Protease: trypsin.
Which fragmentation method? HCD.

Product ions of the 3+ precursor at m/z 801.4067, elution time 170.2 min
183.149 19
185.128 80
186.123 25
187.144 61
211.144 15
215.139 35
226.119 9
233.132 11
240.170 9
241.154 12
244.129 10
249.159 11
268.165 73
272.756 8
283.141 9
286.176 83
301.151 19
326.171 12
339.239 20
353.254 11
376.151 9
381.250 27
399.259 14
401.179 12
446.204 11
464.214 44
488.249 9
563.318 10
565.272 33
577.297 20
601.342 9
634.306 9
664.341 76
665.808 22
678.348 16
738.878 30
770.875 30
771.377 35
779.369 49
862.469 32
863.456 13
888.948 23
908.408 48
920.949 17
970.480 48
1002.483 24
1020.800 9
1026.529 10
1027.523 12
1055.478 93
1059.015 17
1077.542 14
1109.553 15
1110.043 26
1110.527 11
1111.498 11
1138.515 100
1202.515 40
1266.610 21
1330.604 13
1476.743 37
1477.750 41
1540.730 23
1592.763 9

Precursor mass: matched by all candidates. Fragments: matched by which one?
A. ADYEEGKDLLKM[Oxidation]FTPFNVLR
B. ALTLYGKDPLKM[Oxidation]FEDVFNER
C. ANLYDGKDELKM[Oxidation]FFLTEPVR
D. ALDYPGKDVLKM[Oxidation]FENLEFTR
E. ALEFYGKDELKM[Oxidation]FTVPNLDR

(B)
Counting the matched b and y ions gives 0 for A, 18 for B, 3 for C, 2 for D and 2 for E.

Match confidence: confident
Fragment assignments: y9-CH4SO = 1138.515 | y8 = 1055.478 | b3 = 286.176 | b2 = 185.128 | y5 = 664.341 | b3-H2O = 268.165 | LT-CO internal = 187.144 | y6 = 779.369 | y7 = 908.408 | y16-CH4SO++ = 970.480 | YGKD internal = 464.214 | y12-CH4SO isotope = 1477.750 | y9 = 1202.515 | y12-CH4SO = 1476.743 | y12++ isotope = 771.377 | LT internal = 215.139 | y4 = 565.272 | b8 = 862.469 | y12-CH4SO++ = 738.878 | y12++ = 770.875 | b4-H2O = 381.250 | GK internal = 186.123 | y16++ = 1002.483 | y15-CH4SO++ = 888.948 | y10++ = 665.808 | y10-CH4SO = 1266.610 | PLK internal = 339.239 | GKD internal = 301.151 | PL-CO internal = 183.149 | y15++ = 920.949 | y17++ = 1059.015 | PL internal = 211.144 | y18++ = 1109.553 | y18-CH4SO++ = 1077.542 | b4 = 399.259 | y10 = 1330.604 | DPL internal = 326.171 | y3-NH3 = 401.179 | KD internal = 244.129 | y4++ = 283.141